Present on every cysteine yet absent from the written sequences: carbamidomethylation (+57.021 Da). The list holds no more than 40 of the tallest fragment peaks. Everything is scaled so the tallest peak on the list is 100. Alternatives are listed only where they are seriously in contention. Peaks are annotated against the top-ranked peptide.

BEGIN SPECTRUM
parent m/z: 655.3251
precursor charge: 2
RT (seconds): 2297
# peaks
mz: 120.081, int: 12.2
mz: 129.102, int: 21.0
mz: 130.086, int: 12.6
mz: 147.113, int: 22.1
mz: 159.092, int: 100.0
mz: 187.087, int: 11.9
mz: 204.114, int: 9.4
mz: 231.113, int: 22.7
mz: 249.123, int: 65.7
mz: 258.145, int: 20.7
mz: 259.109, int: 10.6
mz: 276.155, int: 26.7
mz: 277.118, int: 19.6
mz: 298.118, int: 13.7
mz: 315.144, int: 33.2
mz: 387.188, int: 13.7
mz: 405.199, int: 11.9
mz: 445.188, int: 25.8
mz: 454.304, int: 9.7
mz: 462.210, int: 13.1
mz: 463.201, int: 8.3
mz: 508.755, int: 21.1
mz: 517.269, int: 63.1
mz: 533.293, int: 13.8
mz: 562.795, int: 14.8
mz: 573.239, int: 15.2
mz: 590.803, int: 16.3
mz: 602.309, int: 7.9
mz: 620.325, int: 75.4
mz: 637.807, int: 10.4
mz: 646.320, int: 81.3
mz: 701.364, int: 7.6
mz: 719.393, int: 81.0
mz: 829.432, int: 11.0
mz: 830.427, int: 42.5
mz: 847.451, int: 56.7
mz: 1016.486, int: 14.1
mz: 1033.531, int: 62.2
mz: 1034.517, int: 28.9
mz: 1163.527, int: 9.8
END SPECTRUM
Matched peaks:
  147.11 y1 +K
  276.16 y2 +E
  405.20 y3 +E
  533.29 y4 +K
  620.33 y5 +S
  719.39 y6 +V
  847.45 y7 +Q
  1033.53 y8 +W
  517.27 y8^2+
  590.80 y9^2+ +F
  277.12 b2 +EF
  463.20 b3 +W
  1163.53 b9
  129.10 y1-18
  130.09 y1-17
  258.15 y2-18
  387.19 y3-18
  602.31 y5-18
  830.43 y7-17
  259.11 b2-18
  445.19 b3-18
  1016.49 b8-18
  249.12 a2
  646.32 precursor-18^2+
  315.14 internal-WQ
  462.21 internal-FWQ
  120.08 immonium F
  159.09 immonium W
Likeliest peptide: EFWQVSKEEK
Match confidence: confident, 99%
Calculated monoisotopic mass: 1308.6350 Da
Protein's organism: Homo sapiens
Observed mass: 1308.636 Da
Residues whose order the peaks leave open: none

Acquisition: Organism(s): Homo sapiens. Fragmentation technique: HCD.